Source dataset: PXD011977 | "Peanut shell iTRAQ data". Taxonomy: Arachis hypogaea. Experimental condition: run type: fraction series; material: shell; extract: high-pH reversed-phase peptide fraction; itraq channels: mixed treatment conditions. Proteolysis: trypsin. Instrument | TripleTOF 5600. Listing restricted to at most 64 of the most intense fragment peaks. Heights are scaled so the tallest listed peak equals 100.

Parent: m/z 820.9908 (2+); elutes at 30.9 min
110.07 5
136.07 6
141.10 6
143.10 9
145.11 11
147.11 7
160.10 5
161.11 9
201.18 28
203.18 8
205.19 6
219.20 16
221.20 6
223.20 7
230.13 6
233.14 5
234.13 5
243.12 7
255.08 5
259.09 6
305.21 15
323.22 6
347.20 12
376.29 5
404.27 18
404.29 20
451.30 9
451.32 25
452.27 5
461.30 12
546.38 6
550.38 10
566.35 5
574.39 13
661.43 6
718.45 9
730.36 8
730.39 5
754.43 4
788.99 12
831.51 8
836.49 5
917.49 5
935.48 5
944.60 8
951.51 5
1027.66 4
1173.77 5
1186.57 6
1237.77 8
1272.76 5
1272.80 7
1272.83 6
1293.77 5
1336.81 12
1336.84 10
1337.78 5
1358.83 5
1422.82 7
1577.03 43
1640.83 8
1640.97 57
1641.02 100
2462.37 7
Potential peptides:
* [iTRAQ8plex]-VGLSGILM[Oxidation]VK[iTRAQ8plex], 99%
Monoisotopic mass: 1640.0156 Da
Precursor mass error: -29.6 ppm
Intensity explained: 36%
Observed mass: 1639.967 Da
Order not fixed by the main ion series: none
Annotated peaks:
451.32	y1
550.38	y2
1237.77	y9
404.29	b1
461.30	b2
574.39	b3
661.43	b4
718.45	b5
831.51	b6
944.60	b7
1173.77	y9-CH4SO
1027.66	b8-CH4SO
376.29	a1
546.38	a3
1641.02	prec
305.21	intact tag